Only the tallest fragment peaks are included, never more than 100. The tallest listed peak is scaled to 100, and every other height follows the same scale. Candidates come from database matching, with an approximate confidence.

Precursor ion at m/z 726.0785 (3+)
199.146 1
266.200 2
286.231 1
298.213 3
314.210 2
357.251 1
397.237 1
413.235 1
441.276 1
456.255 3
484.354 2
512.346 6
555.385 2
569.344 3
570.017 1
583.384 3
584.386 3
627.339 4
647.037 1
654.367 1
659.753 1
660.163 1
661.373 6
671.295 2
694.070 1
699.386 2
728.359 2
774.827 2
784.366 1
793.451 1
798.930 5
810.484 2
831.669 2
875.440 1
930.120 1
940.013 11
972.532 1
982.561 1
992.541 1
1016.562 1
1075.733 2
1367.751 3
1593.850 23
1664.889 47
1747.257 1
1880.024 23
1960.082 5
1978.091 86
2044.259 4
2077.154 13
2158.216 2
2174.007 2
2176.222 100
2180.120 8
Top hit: VVVK[hydroxyisobutyryl]APDEDTLIQLLTHAK, probability 90%
PTMs: hydroxyisobutyrylation on K4
Formula: C98H166N24O31
Explained intensity: 78%
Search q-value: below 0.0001
Protein: Peptidyl-tRNA hydrolase 2, mitochondrial (Ptrh2, Q8R2Y8)
Position in protein: 118-136
Protein's organism: Mus musculus
Observed mass: 2175.214 Da
Order not fixed by the main ion series: P6-L11, Q13-L14, T16-K19
Explained peaks: 456.255: y4+ | 569.344: y5+ | 810.484: y7+ | 1593.850: y14+ | 1664.889: y15+ | 940.013: y16++ | 1978.091: y17+ | 2077.154: y18+ | 199.146: b2+ | 298.213: b3+ | 512.346: b4+ | 583.384: b5+ | 627.339: b11++ | 793.451: y7-NH3+ | 397.237: y7-NH3++ | 1960.082: y17-H2O+ | 484.354: a4+ | 555.385: a5+ | 2176.222: precursor+ | 314.210: internal-VK[hydroxyisobutyryl]

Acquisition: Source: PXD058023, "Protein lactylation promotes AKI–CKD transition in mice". Derived from Mus musculus. The study asks whether protein lactylation drives the transition from acute kidney injury to chronic kidney disease in mice. Severe and moderate ischemic AKI models (35 or 25 min bilateral renal ischemia) were compared, and the lactylome of kidney tissue was profiled over time after injury. The sample: material: kidney. The digest was prepared with trypsin. The mass spectrometer used for acquisition was timsTOF Pro. Charge deconvolution was applied to those fragments whose charge was readable.